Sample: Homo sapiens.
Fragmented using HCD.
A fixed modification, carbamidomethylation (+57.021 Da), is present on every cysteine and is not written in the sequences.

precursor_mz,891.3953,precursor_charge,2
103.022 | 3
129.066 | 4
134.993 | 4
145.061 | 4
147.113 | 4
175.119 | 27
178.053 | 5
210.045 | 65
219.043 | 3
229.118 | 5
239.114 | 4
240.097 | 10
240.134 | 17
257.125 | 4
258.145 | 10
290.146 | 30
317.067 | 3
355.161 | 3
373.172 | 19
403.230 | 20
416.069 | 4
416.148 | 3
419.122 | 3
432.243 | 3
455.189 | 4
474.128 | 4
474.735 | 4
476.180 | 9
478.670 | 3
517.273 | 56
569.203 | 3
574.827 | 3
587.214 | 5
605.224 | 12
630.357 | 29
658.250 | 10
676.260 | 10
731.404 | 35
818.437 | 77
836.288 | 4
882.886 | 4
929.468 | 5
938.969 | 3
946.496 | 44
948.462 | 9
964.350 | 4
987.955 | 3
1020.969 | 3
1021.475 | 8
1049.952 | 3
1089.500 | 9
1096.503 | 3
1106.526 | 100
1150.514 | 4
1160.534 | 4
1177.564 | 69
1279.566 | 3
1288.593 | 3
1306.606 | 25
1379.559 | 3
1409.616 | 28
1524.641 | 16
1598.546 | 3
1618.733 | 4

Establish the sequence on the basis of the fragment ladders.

Charge 2+ and m/z 891.3953 put the neutral mass of the precursor at 1780.776 Da.

Start at 19.018 (water plus a proton) and follow the y series from the C-terminus:
y1 175.119: +156.101 = R
y2 290.146: +115.027 = D
y3 403.230: +113.084 = L/I
y4 517.273: +114.043 = N
y5 630.357: +113.084 = L/I
y6 731.404: +101.047 = T
y7 818.437: +87.033 = S
y8 946.496: +128.059 = Q
y9 1106.526: +160.030 = C(+57.02)
y10 1177.564: +71.038 = A
y11 1306.606: +129.042 = E
The whole peptide (MH+) lies 475.18 above the last y ion, matching residues not identified by this step

We read the b series from the N-terminus, starting from a proton (1.007):
b? 476.180: +475.173 = residues not identified by this step
b? 605.224: +129.044 = E
b? 676.260: +71.036 = A
b? 836.288: +160.028 = C(+57.02)
b? 964.350: +128.062 = Q
b? 1379.559: +415.209 = residues not identified by this step
From the final b ion to the full peptide (MH+, water subtracted): 384.21 = residues not identified by this step

Result: (475.173 Da)EACQSTLNLDR, incomplete where a mass is shown. Leu and Ile weigh the same, so both are written L.

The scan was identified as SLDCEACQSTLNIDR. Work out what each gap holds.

The gap of 475.173 is SLDC(cam), calculated 475.174.
Peptide mass: 1780.772 Da (calculated).

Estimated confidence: 0.99
Fragment assignments: 175.119 is y1, 229.118 is internal-LD, 290.146 is y2, 403.230 is y3, 476.180 is b4, 517.273 is y4, 587.214 is b5-H2O, 605.224 is b5, 630.357 is y5, 658.250 is b6-H2O, 676.260 is b6, 731.404 is y6, 818.437 is y7, 836.288 is b7, 882.886 is precursor-NH3(2+), 929.468 is y8-NH3, 946.496 is y8, 964.350 is b8, 1089.500 is y9-NH3, 1106.526 is y9, 1160.534 is y10-NH3, 1177.564 is y10, 1288.593 is y11-H2O, 1306.606 is y11, 1379.559 is b12